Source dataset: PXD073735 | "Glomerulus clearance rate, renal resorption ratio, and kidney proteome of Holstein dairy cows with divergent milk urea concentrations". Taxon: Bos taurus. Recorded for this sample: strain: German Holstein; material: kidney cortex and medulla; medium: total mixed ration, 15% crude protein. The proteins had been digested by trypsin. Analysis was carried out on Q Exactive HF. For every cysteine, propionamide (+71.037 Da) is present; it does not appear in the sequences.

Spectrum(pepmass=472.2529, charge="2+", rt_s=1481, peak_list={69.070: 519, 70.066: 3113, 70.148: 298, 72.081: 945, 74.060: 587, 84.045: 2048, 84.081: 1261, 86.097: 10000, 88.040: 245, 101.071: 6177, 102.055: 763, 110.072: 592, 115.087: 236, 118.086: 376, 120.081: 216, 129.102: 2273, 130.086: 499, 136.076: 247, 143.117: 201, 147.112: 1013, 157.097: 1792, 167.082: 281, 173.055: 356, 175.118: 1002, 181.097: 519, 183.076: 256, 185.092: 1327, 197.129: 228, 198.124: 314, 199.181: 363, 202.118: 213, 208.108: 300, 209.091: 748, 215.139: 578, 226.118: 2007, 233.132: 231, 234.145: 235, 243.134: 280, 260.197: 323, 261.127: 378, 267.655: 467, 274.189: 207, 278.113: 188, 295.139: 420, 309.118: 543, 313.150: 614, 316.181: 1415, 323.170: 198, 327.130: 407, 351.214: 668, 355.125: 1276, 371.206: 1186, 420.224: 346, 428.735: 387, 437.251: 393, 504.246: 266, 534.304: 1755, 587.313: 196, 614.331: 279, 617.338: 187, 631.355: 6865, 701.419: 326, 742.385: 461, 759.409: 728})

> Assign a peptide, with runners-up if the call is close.
SPQPPYVR, 0.99

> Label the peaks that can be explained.
175.118 y1 | 274.189 y2 | 437.251 y3 | 534.304 y4 | 267.655 y4^2 | 631.355 y5 | 316.181 y5^2 | 759.409 y6 | 428.735 y7^2 | 185.092 b2 | 313.150 b3 | 420.224 y3-NH3 | 614.331 y5-NH3 | 742.385 y6-NH3 | 167.082 b2-H2O | 295.139 b3-H2O | 157.097 a2 | 323.170 int. PQP | 70.066 Imm-P | 72.081 Imm-V | 84.045 Imm-Q-NH3 | 101.071 Imm-Q | 136.076 Imm-Y

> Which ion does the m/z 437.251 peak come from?
m/z 437.251: y3, the last 3 residues (YVR), charge 1+.

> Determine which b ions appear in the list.
b2 and b3.

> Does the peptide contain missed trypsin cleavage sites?
None.